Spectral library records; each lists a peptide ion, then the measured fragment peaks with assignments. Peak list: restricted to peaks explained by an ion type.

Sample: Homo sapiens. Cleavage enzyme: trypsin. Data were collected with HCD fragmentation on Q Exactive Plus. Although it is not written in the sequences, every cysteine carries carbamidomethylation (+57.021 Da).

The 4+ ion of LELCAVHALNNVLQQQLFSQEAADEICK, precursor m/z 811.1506
110.0715	13	H immonium
120.0808	88	F immonium
130.0862	12	y1-NH3
147.1126	23	y1
215.1391	49	a2
216.0976	20	internal SQ
240.0980	26	internal QE-H2O
242.1502	25	internal LQ
243.1335	95	b2
257.1246	53	internal QQ
258.1094	12	internal QE
307.1436	70	y2
356.2182	14	b3
370.2103	20	internal LQQ
385.1851	15	internal QQQ
420.2289	19	y3
498.2671	17	internal LQQQ
523.2352	13	y9-H2O^2
549.2693	26	y4
561.2896	12	b10^2
618.3120	67	b11^2
664.2971	57	y5
667.8479	59	b12^2
735.3322	76	y6
788.4123	17	b14^2
806.3707	100	y7
852.4428	24	b15^2
894.4478	13	b8
907.9646	12	b16-NH3^2
916.4749	27	b16^2
935.4139	79	y8
973.0129	18	b17^2
1046.4365	26	y9-NH3
1063.4785	27	y9
1121.5631	15	b10
1150.5061	86	y10
1235.6215	17	b11
1297.5701	62	y11
1334.6863	35	b12
1410.6604	24	y12
1447.7803	22	b13
Confidence in the match: 90%

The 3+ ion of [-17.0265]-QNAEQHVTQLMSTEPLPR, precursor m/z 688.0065
110.0717	7	H immonium
175.1193	4	y1
241.6580	7	y4^2
255.1454	8	y2-NH3
272.1718	13	y2
297.1211	6	b3
348.1917	12	y6-NH3^2
437.1990	9	b8-H2O^2
446.2051	7	b8^2
482.3087	100	y4
501.2260	15	b9-H2O^2
510.2333	7	b9^2
566.7725	11	b10^2
611.3502	17	y5
691.2783	12	b6
712.3959	24	y6
790.3470	17	b7
799.4307	74	y7
873.3934	12	b8-H2O
891.3885	15	b8
930.4722	30	y8
1001.4380	16	b9-H2O
1019.4531	60	b9
1043.5520	8	y9
1132.5400	52	b10
1263.5803	6	b11
Confidence in the match: 99%